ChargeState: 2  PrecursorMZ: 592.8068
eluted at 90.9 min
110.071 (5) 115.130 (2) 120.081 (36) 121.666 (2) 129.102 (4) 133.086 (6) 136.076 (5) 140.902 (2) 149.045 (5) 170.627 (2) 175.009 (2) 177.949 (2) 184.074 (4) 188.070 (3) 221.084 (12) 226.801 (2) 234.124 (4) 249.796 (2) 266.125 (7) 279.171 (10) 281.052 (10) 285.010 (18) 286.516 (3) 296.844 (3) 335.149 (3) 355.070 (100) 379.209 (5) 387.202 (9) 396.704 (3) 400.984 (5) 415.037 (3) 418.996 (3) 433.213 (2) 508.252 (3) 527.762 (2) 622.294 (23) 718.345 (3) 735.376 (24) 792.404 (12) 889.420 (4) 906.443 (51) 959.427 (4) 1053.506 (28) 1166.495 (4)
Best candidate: HQLENIGNFI
Certainty: 99%
Competing matches: none found
Mods: none; Chemical formula: C53H81N15O16; Calculated mass: 1183.5986 Da; Error: +0.4 ppm; Bond coverage: 8 of 9; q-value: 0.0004; Protein: Calponin-1 (CNN1, P51911); Neutral mass: 1183.599 Da; Residues whose order the peaks leave open: H1-Q2
Peak identities: 110.071 (immonium H); 120.081 (immonium F); 266.125 (b2); 279.171 (y2); 379.209 (b3); 396.704 (b7^2+); 433.213 (y4-NH3); 508.252 (b4); 622.294 (b5); 718.345 (b6-NH3); 735.376 (b6); 792.404 (b7); 889.420 (b8-NH3); 906.443 (b8); 1053.506 (b9)

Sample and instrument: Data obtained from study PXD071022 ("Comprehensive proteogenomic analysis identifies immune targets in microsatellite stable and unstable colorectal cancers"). The biological source of the sample is Homo sapiens. Recorded for this sample: material: primary tumor tissue (colon); clinical group: mucinous adenocarcinoma; extract: HLA class I peptides (W6/32 immunoprecipitation). Protease digestion: not performed. The measurements were made on Orbitrap Ascend.